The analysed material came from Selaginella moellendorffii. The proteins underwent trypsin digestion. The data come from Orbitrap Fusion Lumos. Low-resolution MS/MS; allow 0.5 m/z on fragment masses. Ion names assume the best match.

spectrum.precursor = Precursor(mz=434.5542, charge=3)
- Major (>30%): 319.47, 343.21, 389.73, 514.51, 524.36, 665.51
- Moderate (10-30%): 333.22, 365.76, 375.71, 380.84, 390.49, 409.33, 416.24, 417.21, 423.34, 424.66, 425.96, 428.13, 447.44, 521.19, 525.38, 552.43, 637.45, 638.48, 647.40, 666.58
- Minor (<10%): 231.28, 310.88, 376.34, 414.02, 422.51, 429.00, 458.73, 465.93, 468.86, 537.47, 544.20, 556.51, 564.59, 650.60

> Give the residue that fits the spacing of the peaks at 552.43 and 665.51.
The step is 113.08; leucine or isoleucine (L/I) has residue mass 113.08 and matches it.

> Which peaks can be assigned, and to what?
{"409.33": "y3", "524.36": "y4", "637.45": "y5", "319.47": "y5 2+", "375.71": "y6 2+", "552.43": "b5", "665.51": "b6", "333.22": "b6 2+", "389.73": "b7 2+", "447.44": "b8 2+", "521.19": "b9 2+", "564.59": "b10 2+", "647.40": "b6-H2O", "380.84": "b7-H2O 2+", "525.38": "y4 isotope", "638.48": "y5 isotope", "666.58": "b6 isotope"}

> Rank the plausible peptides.
EHDGILIDFSR (prob. 0.99)

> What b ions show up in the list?
b5, b6, b7, b8, b9 and b10.

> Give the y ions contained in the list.
y3, y4, y5 and y6.

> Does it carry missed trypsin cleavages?
No missed sites.